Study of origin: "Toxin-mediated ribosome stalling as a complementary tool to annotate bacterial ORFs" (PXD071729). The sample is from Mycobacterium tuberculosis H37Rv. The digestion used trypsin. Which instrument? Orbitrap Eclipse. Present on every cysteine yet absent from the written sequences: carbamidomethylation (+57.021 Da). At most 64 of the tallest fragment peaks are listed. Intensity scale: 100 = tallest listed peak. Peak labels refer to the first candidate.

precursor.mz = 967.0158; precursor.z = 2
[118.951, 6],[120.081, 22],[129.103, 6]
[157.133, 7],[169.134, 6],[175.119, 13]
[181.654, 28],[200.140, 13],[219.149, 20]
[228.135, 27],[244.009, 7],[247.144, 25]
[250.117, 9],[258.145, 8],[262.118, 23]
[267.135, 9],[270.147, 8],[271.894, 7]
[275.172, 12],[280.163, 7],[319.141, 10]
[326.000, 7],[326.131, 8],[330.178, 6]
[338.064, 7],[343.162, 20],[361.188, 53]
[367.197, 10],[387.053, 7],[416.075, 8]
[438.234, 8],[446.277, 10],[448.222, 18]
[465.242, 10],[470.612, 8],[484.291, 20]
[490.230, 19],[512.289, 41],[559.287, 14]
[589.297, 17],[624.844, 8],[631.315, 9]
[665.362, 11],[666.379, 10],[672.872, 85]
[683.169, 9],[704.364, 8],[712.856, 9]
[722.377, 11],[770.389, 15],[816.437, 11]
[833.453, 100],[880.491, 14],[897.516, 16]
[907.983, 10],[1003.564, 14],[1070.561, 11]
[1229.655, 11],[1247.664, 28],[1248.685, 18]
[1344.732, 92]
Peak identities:
ion	m/z
y2	275.172
y3	465.242
y5	665.362
y7	833.453
y9	1003.564
y12	1344.732
y12^2	672.872
b2	247.144
b3	361.188
b5	589.297
y1-18	129.103
y2-17	258.145
y3-17	448.222
y11-18	1229.655
a2	219.149
int NL-28	200.140
int NL	228.135
int FN	262.118
int PAT	270.147
int W[Trp->Kynurenin]Q	319.141
int NLD	343.162
int FNLD	490.230
int PPFGI	512.289
int PATVW[Trp->Kynurenin]	559.287
immonium F	120.081
Matches:
* VFNLDPPFGIPATVW[Trp->Kynurenin]QK: probable
Calculated monoisotopic mass: 1932.0145 Da
Intensity explained: 64%
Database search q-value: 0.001
Protein match: Putative succinate-semialdehyde dehydrogenase [NADP(+)] 2 (gabD2, P9WNX7)
Residues: 486-502
Order not fixed by the main ion series: V1-F2, L4-D5, P6-F8, G9-I10, P11-A12, T13-V14, Q16-K17